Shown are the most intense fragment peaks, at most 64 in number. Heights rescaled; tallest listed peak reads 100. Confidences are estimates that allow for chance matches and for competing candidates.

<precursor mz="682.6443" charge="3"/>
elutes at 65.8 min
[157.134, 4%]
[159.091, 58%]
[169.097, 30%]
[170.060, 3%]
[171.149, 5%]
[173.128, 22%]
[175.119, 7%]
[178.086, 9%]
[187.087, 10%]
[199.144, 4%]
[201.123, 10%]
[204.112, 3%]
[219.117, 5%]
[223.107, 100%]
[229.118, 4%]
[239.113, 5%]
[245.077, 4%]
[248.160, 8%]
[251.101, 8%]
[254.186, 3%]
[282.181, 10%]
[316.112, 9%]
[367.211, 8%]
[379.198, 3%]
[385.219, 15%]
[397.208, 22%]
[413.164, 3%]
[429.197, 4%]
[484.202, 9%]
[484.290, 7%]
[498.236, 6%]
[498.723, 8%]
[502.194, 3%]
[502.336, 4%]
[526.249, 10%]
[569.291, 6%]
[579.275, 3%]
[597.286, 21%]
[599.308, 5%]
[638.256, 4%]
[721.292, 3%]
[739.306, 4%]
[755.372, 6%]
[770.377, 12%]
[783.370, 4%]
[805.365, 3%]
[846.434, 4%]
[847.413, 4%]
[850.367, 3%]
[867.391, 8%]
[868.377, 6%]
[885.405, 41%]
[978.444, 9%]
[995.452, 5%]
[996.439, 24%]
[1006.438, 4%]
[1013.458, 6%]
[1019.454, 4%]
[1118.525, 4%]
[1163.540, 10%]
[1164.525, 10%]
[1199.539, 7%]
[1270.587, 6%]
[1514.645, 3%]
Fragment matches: imm. W at 159.091, internal PA at 169.097, internal ID-CO at 201.123, a2 at 223.107, internal ID at 229.118, internal HT at 239.113, internal DE at 245.077, y2 at 248.160, b2 at 251.101, internal PAI at 282.181, internal DEA at 316.112, y3-H2O at 367.211, y3 at 385.219, internal PAID at 397.208, internal AIDE at 429.197, y4 at 484.290, y9-H2O++ at 498.236, y9-NH3++ at 498.723, internal DEAW at 502.194, internal PAIDE at 526.249, internal PAIDEA at 597.286, y5 at 599.308, y7 at 770.377, y14-H2O++ at 805.365, y8-H2O at 867.391, y8-NH3 at 868.377, y8 at 885.405, y9-H2O at 995.452, y9-NH3 at 996.439, y9 at 1013.458, y10 at 1199.539, y11 at 1270.587, y13 at 1514.645
Peptide: SYPAIDEAWQN(deam)GNDVHTK
How sure: 98%
Theoretical neutral mass: 2044.9126 Da | Precursor mass error: -0.8 ppm | Explained intensity: 73% | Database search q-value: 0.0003 | Protein's organism: Cupriavidus metallidurans

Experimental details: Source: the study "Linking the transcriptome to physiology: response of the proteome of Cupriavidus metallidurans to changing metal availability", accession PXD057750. The sample material stems from Cupriavidus metallidurans CH34. The sample: medium: Tris-buffered mineral salt medium with sodium gluconate. Digestion: trypsin. Mass spectrometer Orbitrap Exploris 480, fragmentation HCD.